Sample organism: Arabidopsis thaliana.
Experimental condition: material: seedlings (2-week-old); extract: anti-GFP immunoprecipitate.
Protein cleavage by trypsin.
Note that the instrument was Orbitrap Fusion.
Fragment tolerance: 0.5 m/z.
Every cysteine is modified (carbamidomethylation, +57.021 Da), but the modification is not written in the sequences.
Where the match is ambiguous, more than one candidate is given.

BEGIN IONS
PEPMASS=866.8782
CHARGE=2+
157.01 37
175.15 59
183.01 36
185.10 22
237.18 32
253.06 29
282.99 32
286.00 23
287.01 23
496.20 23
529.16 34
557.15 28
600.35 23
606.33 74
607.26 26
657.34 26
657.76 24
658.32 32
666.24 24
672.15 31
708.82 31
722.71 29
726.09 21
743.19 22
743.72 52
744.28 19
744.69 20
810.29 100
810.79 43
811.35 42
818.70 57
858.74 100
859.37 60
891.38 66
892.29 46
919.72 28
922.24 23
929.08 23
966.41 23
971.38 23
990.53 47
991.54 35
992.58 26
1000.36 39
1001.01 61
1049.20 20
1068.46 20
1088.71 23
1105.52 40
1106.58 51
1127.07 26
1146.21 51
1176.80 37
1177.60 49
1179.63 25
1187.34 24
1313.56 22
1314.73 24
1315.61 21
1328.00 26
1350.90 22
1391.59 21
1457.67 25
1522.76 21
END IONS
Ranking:
#1 CSGDHADVAVDFFHR | 99%
Formula: C74H105N23O24S | Calculated mass: 1731.7424 Da | Intensity explained: 25% | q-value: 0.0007 | Precursor neutral mass: 1731.742 Da | Residues whose order the peaks leave open: C1-D4, A9-D11, F12-H14
Assignments:
| m/z | ion |
|---|---|
| 175.15 | y(1) |
| 287.01 | b(3)-H2O |
| 529.16 | a(5) |
| 557.15 | b(5) |
| 606.33 | y(4) |
| 607.26 | y(4) isotope |
| 657.34 | y(11)++ |
| 743.19 | b(7) |
| 891.38 | y(7) |
| 892.29 | y(7) isotope |
| 990.53 | y(8) |
| 991.54 | y(8) isotope |
| 1105.52 | y(9) |
| 1313.56 | y(11) |